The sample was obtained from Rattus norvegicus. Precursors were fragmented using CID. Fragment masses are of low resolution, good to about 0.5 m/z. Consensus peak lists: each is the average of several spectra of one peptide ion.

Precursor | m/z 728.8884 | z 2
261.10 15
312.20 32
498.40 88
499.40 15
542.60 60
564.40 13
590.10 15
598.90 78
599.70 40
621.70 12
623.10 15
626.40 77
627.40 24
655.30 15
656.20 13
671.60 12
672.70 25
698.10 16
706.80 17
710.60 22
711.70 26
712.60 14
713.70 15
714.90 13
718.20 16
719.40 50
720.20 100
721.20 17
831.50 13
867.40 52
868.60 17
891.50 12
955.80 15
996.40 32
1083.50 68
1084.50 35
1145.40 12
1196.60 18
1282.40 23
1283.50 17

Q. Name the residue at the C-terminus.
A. It is arginine (R).

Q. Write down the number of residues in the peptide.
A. It contains 11 residues.

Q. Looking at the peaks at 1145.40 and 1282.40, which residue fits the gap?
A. The distance between the peaks is 137.00, which fits the residue mass of histidine (H), 137.06.

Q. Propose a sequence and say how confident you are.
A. {"LFISEQIQWHR": 0.99}

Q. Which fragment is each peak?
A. b2 261.10 | y2 312.20 | y3 498.40 | y3 13C 499.40 | y8^2 542.60 | b5 or y9-H2O^2 590.10 | y9^2 598.90 | y4 626.40 | y4 13C 627.40 | y10^2 672.70 | b6 718.20 | precursor-H2O^2 720.20 | b7 831.50 | y6 867.40 | y6 13C 868.60 | y7 996.40 | y8 1083.50 | y8 13C 1084.50 | b9 1145.40 | y9 1196.60 | b10 1282.40 | b10 13C 1283.50

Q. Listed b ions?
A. b2, b6, b7, b9 and b10.

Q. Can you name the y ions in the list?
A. y2, y3, y4, y6, y7, y8, y9 and y10.